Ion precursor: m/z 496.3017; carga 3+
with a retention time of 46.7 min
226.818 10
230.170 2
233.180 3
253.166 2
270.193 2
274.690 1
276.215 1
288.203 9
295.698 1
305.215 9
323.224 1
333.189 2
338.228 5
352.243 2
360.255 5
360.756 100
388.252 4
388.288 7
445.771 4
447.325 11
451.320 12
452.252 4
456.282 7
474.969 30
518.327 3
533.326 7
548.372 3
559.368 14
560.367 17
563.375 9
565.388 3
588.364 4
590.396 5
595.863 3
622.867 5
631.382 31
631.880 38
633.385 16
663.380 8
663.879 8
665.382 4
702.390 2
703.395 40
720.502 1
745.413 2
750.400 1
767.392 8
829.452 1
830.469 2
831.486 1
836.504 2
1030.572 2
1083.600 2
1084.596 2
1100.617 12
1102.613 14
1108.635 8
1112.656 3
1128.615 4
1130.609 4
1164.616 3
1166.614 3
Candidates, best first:
1) (tmtpro)-M(ox)ISDIRK(tmtpro) [60%]
Assignments: y2-NH3++ (295.698), tag ion (305.215), y3-NH3++ (352.243), y3++ (360.756), y1 (451.320), b1 (452.252), precursor-CH4SO+++ (474.969), y6++ (518.327), b3-CH4SO (588.364), y2-NH3 (590.396), b4-CH4SO (703.395), y3 (720.502), b4 (767.392)

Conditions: Digestion: trypsin. Measurements were performed with Orbitrap Fusion Lumos as the instrument.